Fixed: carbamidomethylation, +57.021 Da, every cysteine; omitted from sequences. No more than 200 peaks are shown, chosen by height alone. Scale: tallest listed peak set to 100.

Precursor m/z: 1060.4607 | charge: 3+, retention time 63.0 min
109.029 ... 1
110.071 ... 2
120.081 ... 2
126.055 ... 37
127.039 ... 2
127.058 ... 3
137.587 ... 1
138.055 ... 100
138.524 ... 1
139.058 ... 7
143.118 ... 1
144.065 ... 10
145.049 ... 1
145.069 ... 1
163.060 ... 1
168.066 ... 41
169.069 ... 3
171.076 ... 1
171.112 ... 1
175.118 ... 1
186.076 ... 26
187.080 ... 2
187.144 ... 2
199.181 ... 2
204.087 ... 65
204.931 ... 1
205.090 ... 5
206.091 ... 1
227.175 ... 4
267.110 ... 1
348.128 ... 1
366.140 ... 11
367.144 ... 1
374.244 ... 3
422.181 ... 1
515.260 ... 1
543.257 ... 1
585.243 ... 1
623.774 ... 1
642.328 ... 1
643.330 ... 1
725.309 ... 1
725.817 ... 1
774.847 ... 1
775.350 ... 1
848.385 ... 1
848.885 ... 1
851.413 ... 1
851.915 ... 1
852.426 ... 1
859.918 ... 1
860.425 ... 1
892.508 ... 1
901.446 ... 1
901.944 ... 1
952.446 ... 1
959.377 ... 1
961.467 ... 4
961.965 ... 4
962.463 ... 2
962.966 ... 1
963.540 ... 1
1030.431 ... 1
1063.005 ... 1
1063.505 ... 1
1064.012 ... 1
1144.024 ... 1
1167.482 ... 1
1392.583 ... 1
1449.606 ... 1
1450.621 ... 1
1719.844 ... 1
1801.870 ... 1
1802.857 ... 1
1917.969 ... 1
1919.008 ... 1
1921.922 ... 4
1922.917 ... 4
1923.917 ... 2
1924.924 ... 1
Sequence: none found
Precursor neutral mass: 3178.360 Da

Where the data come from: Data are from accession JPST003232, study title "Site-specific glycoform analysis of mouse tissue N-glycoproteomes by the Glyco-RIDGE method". The material is from Mus musculus. The sample: material: pancreas. Digestion protease: trypsin. Data acquired on LTQ Orbitrap Velos.